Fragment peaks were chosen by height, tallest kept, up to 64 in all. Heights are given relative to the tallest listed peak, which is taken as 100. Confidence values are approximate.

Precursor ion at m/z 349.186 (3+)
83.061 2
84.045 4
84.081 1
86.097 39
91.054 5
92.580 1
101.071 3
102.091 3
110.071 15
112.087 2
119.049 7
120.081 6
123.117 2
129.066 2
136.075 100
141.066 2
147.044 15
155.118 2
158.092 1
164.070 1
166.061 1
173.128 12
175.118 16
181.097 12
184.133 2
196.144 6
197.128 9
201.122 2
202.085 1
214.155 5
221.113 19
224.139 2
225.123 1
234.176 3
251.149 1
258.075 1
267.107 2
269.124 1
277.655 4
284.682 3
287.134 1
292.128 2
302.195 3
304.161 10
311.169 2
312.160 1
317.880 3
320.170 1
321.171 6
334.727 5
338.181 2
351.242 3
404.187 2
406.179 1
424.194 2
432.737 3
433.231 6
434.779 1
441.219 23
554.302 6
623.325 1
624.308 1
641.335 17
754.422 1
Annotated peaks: 136.075 = Imm-Y | 86.097 = Imm-L/I | 441.219 = y3 | 221.113 = y3^2 | 641.335 = y5 | 175.118 = y1 | 110.071 = Imm-H | 173.128 = internal-LS-CO | 304.161 = y2 | 321.171 = y5^2 | 554.302 = y4 | 433.231 = y7-NH3^2 | 277.655 = y4^2 | 84.045 = Imm-E-H2O | 101.071 = Imm-Q | 432.737 = y7-H2O^2 | 201.122 = internal-LS | 267.107 = internal-HE | 424.194 = y3-NH3 | 292.128 = b2 | 112.087 = Imm-R-NH3 | 338.181 = internal-SIH | 251.149 = internal-IH | 754.422 = y6 | 287.134 = y2-NH3 | 624.308 = y5-NH3 | 158.092 = y1-NH3 | 623.325 = y5-H2O | 320.170 = internal-SIH-H2O
What it could be: {"YQLSIHER": "very strong, 99%"}
Mods: none; Formula: C46H72N14O14; Calculated monoisotopic mass: 1044.5352 Da; Bonds covered: 6 of 7; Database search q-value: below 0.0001; From protein: Sodium/potassium-transporting ATPase subunit alpha-2 (ATP1A2, P50993); Position in protein: 486-493; Organism: Homo sapiens; Residues the ladder does not order: Y1-Q2

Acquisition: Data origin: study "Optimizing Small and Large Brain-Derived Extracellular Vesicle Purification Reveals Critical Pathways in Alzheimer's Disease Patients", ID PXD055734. The sample originates from Homo sapiens. Conditions of this sample: material: brain-derived extracellular vesicles (prefrontal cortex, post-mortem); clinical group: Alzheimer's disease; extract: enriched-large extracellular vesicles; brain dissociation enzyme: collagenase. Protease for the digest: trypsin. The mass spectrometer used was Q Exactive, with HCD as the fragmentation method.